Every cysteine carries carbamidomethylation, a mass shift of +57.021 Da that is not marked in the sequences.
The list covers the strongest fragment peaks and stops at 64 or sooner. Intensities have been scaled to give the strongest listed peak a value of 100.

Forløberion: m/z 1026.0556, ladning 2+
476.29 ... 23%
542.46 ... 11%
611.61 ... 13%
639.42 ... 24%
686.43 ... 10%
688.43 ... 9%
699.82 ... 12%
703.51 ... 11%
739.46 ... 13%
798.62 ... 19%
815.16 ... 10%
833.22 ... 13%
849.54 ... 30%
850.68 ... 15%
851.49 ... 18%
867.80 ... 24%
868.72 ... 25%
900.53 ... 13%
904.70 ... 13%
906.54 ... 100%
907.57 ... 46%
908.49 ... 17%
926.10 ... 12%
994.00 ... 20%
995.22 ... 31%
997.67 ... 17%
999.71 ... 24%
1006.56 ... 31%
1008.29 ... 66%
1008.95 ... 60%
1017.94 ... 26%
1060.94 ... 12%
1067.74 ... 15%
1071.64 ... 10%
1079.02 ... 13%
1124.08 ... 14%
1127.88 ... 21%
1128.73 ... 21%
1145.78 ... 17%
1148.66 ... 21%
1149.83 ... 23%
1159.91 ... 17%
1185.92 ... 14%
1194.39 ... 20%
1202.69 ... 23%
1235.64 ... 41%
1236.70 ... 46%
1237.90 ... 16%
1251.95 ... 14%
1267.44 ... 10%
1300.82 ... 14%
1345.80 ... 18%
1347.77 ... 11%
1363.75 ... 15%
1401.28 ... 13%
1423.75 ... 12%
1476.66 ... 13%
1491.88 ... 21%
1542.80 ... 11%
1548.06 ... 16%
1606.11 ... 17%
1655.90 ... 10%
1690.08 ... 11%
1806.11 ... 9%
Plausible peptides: {"LSVFLQQSLEGPIYDLTK": "99%"}
Calculated mass: 2050.0987 Da; Precursor mass error: -1.0 ppm; Cleavages seen: 9 of 17; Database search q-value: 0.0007
Fragment annotation: 476.29 y4, 542.46 b5-H2O, 639.42 y5, 688.43 b6, 849.54 y7, 850.68 y7 isotope, 906.54 y8, 907.57 y8 isotope, 926.10 y16++, 1128.73 b10-NH3, 1145.78 b10, 1148.66 y10, 1202.69 b11, 1235.64 y11, 1363.75 y12, 1491.88 y13

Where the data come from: The sample comes from Arabidopsis thaliana. Protein digestion was performed with trypsin. MS instrument: LTQ Orbitrap Velos. MS2 resolution: low (0.5 m/z tolerance).